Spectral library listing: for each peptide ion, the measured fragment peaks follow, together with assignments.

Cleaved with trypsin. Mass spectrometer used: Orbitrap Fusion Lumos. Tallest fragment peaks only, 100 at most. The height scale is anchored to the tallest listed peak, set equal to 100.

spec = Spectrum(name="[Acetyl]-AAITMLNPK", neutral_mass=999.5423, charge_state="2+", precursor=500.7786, ions=[
    (102.054,6),
    (110.071,12),
    (120.080,21),
    (129.102,12,"y1-H2O+"),
    (130.065,2),
    (130.086,6,"y1-NH3+"),
    (136.076,15),
    (141.101,2),
    (147.112,15,"y1+"),
    (157.096,4,"a2+"),
    (157.133,12),
    (165.118,2),
    (173.128,14),
    (175.119,10),
    (178.099,3),
    (183.113,6),
    (185.092,17,"b2+"),
    (185.129,7),
    (185.166,2),
    (187.071,3),
    (187.143,9),
    (195.088,5),
    (197.128,6),
    (199.180,6),
    (201.123,38),
    (205.099,6),
    (212.101,3),
    (215.140,6),
    (218.868,3),
    (226.155,7,"y2-H2O+"),
    (228.134,5),
    (230.752,3),
    (233.095,8),
    (240.097,3),
    (243.135,4),
    (244.166,46,"y2+"),
    (251.149,3),
    (254.151,4),
    (257.124,3),
    (258.147,4),
    (260.197,3),
    (267.149,11),
    (268.166,6,"internal AIT-H2O"),
    (270.181,8,"a3+"),
    (276.713,4),
    (278.153,8),
    (283.144,3),
    (286.175,3,"internal AIT"),
    (294.154,6),
    (295.145,4),
    (298.177,6,"b3+"),
    (313.186,4),
    (315.176,5),
    (328.167,3,"internal ITM-H2O"),
    (341.181,6,"y3-NH3+"),
    (346.177,7,"internal ITM"),
    (358.209,19,"y3+"),
    (359.171,4),
    (371.194,3),
    (380.145,10),
    (381.213,9,"b4-H2O+"),
    (399.220,8,"b4+"),
    (400.228,2,"y7-NH3++"),
    (433.299,4),
    (460.224,5,"internal TMLN"),
    (462.729,4),
    (471.293,9,"y4+"),
    (484.287,6),
    (531.351,10),
    (556.253,9),
    (602.333,19,"y5+"),
    (664.304,6),
    (685.290,7),
    (703.378,100,"y6+"),
    (756.324,6),
    (771.375,18),
    (773.411,9),
    (775.320,6),
    (816.461,8,"y7+")
])
Confidence in the match: confident, 99%